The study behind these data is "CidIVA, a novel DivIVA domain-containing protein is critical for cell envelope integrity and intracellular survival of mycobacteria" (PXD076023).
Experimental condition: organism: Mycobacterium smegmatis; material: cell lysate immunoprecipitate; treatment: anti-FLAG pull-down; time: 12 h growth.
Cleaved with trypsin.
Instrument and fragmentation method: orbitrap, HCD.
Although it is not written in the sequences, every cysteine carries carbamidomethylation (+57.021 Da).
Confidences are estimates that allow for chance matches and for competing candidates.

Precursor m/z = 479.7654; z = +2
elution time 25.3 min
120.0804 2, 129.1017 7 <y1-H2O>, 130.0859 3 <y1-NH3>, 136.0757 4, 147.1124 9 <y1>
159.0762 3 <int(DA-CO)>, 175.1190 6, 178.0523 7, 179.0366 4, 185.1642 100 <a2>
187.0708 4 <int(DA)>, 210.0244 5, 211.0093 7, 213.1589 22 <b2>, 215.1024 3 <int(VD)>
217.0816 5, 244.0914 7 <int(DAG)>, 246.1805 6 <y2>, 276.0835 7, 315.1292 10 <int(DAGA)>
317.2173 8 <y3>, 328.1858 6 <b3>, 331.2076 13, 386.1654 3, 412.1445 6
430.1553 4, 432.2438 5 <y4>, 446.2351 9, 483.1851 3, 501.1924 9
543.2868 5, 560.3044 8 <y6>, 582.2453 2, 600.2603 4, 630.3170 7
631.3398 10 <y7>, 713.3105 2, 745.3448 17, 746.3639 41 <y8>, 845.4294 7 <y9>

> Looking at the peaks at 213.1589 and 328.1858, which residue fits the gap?
The residue matching the gap of 115.0269 is aspartate (D), residue mass 115.0269.

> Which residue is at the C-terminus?
K = lysine.

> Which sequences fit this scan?
LVDAGADAVK
Reliability: 99%

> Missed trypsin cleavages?
Zero.

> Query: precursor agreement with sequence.
The calculated m/z comes out at 479.7638, for an error of +3.3 ppm.